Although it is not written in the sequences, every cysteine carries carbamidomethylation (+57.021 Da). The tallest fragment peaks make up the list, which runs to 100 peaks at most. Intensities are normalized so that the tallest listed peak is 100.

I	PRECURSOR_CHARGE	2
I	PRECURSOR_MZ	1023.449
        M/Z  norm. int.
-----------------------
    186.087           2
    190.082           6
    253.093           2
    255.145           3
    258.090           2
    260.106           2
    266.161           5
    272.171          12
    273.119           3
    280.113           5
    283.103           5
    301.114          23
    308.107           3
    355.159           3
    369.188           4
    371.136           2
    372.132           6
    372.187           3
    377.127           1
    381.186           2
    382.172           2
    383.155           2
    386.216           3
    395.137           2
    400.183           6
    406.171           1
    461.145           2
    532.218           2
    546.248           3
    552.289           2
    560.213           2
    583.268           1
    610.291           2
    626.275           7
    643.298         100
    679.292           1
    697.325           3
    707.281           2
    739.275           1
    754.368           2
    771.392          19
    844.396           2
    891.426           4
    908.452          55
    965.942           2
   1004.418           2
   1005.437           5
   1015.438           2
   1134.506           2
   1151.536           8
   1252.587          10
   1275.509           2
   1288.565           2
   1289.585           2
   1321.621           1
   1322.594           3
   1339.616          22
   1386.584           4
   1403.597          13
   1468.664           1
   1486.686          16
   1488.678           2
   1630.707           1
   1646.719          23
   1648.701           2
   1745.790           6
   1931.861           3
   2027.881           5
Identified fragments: y2 at 272.171, y3 at 386.216, y4 at 546.248, y5 at 643.298, y6 at 771.392, y7 at 908.452, y9 at 1151.536, y10 at 1252.587, y11 at 1339.616, y12 at 1486.686, y13 at 1646.719, y14 at 1745.790, y16++ at 965.942, b3 at 301.114, b4 at 400.183, b5 at 560.213, b6 at 707.281, b11 at 1275.509, b12 at 1403.597, y2-NH3 at 255.145, y3-NH3 at 369.188, y5-NH3 at 626.275, y6-NH3 at 754.368, y7-NH3 at 891.426, y9-NH3 at 1134.506, y11-NH3 at 1322.594, y12-H2O at 1468.664, b3-H2O at 283.103, b4-H2O at 382.172, b4-NH3 at 383.155, b12-NH3 at 1386.584, a3 at 273.119, a4 at 372.187, a5 at 532.218, int(GQ) at 186.087, int(DH) at 253.093, int(PC) at 258.090, int(VC) at 260.106, int(HK) at 266.161, int(CF-CO) at 280.113, int(CF) at 308.107, int(PCN) at 372.132, int(CFS-H2O) at 377.127, int(DHK) at 381.186, int(CFS) at 395.137
Rank 1: N[Deamidated]GQVCFSTQDHKPCNPR (95%)
PTMs: deamidation on N1 | Elemental formula: C83H128N28O29S2 | Calculated monoisotopic mass: 2044.8843 Da | Matched intensity: 88% | Cleavages seen: 13 of 16 | Taxon: Homo sapiens

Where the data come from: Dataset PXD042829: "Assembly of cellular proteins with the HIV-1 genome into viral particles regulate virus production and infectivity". Sample organism: Homo sapiens. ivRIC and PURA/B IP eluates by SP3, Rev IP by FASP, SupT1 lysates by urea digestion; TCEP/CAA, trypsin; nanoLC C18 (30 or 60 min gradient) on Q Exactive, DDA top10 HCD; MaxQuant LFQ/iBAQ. Sample details: strain: SupT1; material: Flag immunoprecipitate from cell lysate. The digest was prepared with trypsin. The mass spectrometer used for acquisition was Q Exactive. The peak lists were processed by MaxQuant, which moves fragments of known charge to their 1+ m/z.